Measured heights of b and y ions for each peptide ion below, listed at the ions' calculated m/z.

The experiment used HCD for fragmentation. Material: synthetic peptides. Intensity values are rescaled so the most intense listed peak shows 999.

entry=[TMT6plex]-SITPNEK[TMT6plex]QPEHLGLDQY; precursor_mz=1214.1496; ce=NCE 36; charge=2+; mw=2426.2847
m/z (Th) | Relative intensity | Annotation
310.140 | 50 | y2
317.202 | 669 | b1
430.286 | 519 | b2
531.334 | 799 | b3
678.898 | 470 | b8++
708.356 | 50 | y6
742.430 | 60 | b5
791.946 | 579 | b10++
845.415 | 260 | y7
860.475 | 999 | b11++
871.472 | 210 | b6
917.017 | 200 | b12++
945.528 | 360 | b13++
1002.070 | 130 | b14++
1059.583 | 370 | b15++
1071.510 | 190 | y9
1123.613 | 70 | b16++
1228.730 | 150 | b7
1356.789 | 140 | b8
END

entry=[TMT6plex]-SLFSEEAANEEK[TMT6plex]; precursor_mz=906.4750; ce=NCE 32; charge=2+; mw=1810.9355
m/z (Th) | Relative intensity | Annotation
317.202 | 829 | b1
376.276 | 999 | y1
430.286 | 929 | b2
505.318 | 679 | y2
577.355 | 799 | b3
634.361 | 300 | y3
664.387 | 340 | b4
748.404 | 500 | y4
793.429 | 509 | b5
819.441 | 539 | y5
890.478 | 629 | y6
922.472 | 639 | b6
993.509 | 460 | b7
1019.521 | 380 | y7
1064.546 | 330 | b8
1148.563 | 220 | y8
1178.589 | 170 | b9
1235.595 | 500 | y9
1307.632 | 220 | b10
1382.664 | 370 | y10
1436.674 | 220 | b11
1495.748 | 160 | y11
END

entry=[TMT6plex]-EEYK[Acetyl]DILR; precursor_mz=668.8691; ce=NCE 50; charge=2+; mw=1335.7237
m/z (Th) | Relative intensity | Annotation
175.119 | 999 | y1
288.203 | 140 | y2
359.213 | 370 | b1
401.287 | 360 | y3
488.255 | 519 | b2
516.314 | 50 | y4
651.319 | 160 | b3
821.424 | 80 | b4
849.483 | 40 | y6
936.451 | 200 | b5
END

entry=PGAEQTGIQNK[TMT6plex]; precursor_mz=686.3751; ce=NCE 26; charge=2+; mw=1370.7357
m/z (Th) | Relative intensity | Annotation
155.081 | 100 | b2
226.119 | 160 | b3
355.161 | 500 | b4
376.276 | 250 | y1
483.220 | 370 | b5
490.319 | 559 | y2
509.298 | 90 | y7++
573.819 | 60 | y8++
584.267 | 250 | b6
618.377 | 999 | y3
641.289 | 150 | b7
731.461 | 230 | y4
754.373 | 330 | b8
788.483 | 889 | y5
882.432 | 250 | b9
889.530 | 799 | y6
1017.589 | 470 | y7
1146.632 | 110 | y8
END